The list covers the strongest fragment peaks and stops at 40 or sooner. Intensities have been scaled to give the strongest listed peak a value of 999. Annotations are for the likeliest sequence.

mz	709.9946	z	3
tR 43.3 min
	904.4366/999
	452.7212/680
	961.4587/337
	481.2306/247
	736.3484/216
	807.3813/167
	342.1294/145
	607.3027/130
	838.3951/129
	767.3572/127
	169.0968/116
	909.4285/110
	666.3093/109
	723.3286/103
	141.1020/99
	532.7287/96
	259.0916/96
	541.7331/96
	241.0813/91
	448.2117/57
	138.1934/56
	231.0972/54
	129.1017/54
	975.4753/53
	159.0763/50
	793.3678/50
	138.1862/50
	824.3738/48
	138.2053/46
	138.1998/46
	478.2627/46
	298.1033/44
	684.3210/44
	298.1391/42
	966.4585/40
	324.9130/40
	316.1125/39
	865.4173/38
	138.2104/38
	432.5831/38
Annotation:
478.2627  y4
607.3027  y5
736.3484  y6
807.3813  y7
904.4366  y8
452.7212  y8++
975.4753  y9
259.0916  b2
684.3210  b6
541.7331  b9++
241.0813  b2-H2O
666.3093  b6-H2O
532.7287  b9-H2O++
231.0972  a2
141.1020  internal AP-CO
169.0968  internal AP
298.1391  internal AEP
Best candidate: EEPKAEPE[+57.0215]DAAPAEETTTR - long shot, 25%; EEPKAEPED[+57.0215]AAPAEETTTR - long shot, 25%; [+57.0215]-EEPKAEPEDAAPAEETTTR - long shot, 15%
Same sequence; the site is what is uncertain.

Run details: Origin (species): Triticum aestivum. Recorded for this sample: material: leaf. Protease: trypsin. The spectra were recorded on Orbitrap Fusion.